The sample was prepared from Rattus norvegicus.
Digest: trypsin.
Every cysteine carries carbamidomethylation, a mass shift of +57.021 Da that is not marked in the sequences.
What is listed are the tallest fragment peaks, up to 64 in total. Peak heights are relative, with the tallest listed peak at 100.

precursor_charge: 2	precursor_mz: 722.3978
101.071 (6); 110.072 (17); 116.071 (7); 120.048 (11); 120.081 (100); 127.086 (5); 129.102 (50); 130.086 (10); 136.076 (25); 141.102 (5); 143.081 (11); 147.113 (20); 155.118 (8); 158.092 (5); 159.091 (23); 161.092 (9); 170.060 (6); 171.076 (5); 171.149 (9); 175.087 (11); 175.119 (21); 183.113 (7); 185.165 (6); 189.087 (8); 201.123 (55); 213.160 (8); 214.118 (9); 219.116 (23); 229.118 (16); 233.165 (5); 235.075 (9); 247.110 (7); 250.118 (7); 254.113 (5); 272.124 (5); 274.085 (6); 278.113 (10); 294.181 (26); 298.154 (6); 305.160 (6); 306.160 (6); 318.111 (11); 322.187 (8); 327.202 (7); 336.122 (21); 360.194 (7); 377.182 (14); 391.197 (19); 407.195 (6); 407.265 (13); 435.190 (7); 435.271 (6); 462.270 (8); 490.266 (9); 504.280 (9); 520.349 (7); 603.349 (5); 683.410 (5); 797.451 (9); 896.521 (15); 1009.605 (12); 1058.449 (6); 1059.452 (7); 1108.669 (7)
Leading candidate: TSM[Oxidation]VLVNYLLFK
Estimated probability: 99%
Modified residues: oxidation on M3
Molecular formula: C68H110N14O18S
Mass error: -2.3 ppm
Share of listed intensity explained: 54%
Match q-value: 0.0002
Marked peaks: 147.113 y1 | 294.181 y2 | 407.265 y3 | 520.349 y4 | 683.410 y5 | 797.451 y6 | 896.521 y7 | 1009.605 y8 | 1108.669 y9 | 189.087 b2 | 336.122 b3 | 435.190 b4 | 129.102 y1-H2O | 130.086 y1-NH3 | 171.076 b2-H2O | 272.124 b3-CH4SO | 318.111 b3-H2O | 161.092 a2 | 407.195 a4 | 327.202 internal-LVN | 360.194 internal-M[Oxidation]VL | 377.182 internal-VNY | 391.197 internal-NYL | 490.266 internal-LVNY | 504.280 internal-NYLL | 120.081 immonium F | 136.076 immonium Y